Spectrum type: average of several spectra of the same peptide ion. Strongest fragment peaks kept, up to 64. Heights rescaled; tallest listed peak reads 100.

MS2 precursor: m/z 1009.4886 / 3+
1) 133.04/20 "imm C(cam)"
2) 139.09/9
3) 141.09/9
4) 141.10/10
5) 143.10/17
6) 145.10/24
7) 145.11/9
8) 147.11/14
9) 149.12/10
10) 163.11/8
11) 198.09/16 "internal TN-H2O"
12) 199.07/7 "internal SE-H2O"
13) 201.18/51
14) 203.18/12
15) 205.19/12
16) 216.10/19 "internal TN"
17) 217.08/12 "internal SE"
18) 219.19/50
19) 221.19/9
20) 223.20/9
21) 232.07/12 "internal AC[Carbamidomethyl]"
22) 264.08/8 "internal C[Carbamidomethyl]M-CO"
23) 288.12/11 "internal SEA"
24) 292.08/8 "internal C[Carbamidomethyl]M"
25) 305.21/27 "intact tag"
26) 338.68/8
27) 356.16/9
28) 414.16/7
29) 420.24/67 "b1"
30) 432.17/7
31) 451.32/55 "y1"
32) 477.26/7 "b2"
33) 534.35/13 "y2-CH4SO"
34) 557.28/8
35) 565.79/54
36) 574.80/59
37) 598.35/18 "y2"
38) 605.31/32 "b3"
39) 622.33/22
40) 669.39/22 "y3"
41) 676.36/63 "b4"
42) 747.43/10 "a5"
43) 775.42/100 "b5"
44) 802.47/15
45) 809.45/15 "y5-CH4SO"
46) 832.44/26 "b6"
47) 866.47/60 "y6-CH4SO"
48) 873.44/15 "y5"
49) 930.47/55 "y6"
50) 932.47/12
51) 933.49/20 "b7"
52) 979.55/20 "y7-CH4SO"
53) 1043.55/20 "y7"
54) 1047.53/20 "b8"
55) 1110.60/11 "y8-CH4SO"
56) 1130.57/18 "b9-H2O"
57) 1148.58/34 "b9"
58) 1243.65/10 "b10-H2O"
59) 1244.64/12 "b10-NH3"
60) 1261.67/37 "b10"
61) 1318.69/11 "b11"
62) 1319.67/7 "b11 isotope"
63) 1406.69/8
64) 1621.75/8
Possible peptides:
#1 [iTRAQ8plex]-N[Deamidated]GQAVGTNTIGSSEAC[Carbamidomethyl]MLGGM[Oxidation]AM[Oxidation]K[iTRAQ8plex], almost certain, 99%
Calculated monoisotopic mass: 3025.4438 Da
Stretches of unproven order: S12-M17, G20-M21

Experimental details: Sample source (organism): Escherichia coli. Fragmented by HCD.